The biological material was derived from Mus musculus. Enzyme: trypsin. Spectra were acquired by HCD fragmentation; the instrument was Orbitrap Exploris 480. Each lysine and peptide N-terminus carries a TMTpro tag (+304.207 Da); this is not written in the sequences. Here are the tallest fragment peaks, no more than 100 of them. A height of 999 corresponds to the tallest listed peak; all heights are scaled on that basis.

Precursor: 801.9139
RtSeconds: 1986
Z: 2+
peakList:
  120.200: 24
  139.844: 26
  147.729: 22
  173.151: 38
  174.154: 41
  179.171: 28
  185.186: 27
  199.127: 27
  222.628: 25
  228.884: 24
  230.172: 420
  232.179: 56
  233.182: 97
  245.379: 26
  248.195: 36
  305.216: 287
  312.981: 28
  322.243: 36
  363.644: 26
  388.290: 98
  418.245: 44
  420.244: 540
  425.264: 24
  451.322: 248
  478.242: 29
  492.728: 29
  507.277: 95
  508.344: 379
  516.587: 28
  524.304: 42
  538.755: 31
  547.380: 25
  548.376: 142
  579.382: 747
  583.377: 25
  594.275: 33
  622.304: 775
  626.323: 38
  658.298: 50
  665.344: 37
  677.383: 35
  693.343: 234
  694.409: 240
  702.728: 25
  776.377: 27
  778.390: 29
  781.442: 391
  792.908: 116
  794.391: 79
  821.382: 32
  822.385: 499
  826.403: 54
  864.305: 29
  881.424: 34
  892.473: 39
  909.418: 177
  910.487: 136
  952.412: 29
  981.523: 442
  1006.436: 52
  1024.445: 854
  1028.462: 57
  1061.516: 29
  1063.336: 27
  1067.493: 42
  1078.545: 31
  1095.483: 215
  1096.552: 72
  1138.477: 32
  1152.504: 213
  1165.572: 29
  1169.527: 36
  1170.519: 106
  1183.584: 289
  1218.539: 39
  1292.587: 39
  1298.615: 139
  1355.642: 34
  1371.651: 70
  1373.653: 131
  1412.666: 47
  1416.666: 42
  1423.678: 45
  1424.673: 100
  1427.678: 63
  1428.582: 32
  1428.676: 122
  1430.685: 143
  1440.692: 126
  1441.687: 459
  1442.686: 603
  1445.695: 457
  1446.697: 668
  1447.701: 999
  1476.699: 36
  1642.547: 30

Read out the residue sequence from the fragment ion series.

The uncharged mass of the precursor at m/z 801.9139 (2+) is 1601.813 Da.

y series, read from the C-terminus, starting from water plus a proton (19.018):
y1 451.322: +432.304 = K(+304.21)
y2 508.344: +57.022 = G
y3 579.382: +71.038 = A
y4 694.409: +115.027 = D
y5 781.442: +87.033 = S
y6 910.487: +129.045 = E
y7 981.523: +71.036 = A
y8 1096.552: +115.029 = D
y9 1183.584: +87.032 = S
The last y ion falls 419.24 short of MH+, which corresponds to D with the terminal +304.21

b ions in order from the N-terminus, measured from a proton (1.007):
b1 420.244: +419.237 = D with the terminal +304.21
b2 507.277: +87.033 = S
b3 622.304: +115.027 = D
b4 693.343: +71.039 = A
b5 822.385: +129.042 = E
b6 909.418: +87.033 = S
b7 1024.445: +115.027 = D
b8 1095.483: +71.038 = A
b9 1152.504: +57.021 = G
The last b ion falls 432.31 short of MH+ minus water, which corresponds to K(+304.21)

Sequence matched: DSDAESDAGK (theoretical mass 1601.803 Da).

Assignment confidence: high, 99%
Assignments:
1024.445  b7
622.304  b3
579.382  y3
420.244  b1
822.385  b5
981.523  y7
781.442  y5
508.344  y2
1183.584  y9
305.216  tag ion
451.322  y1
694.409  y4
693.343  b4
1095.483  b8
1152.504  b9
909.418  b6
910.487  y6
792.908  parent-H2O^2
507.277  b2
794.391  a5
1096.552  y8
1006.436  b7-H2O
1067.493  a8
892.473  y6-H2O
665.344  a4
677.383  y4-NH3
881.424  a6
1078.545  y8-H2O
1165.572  y9-H2O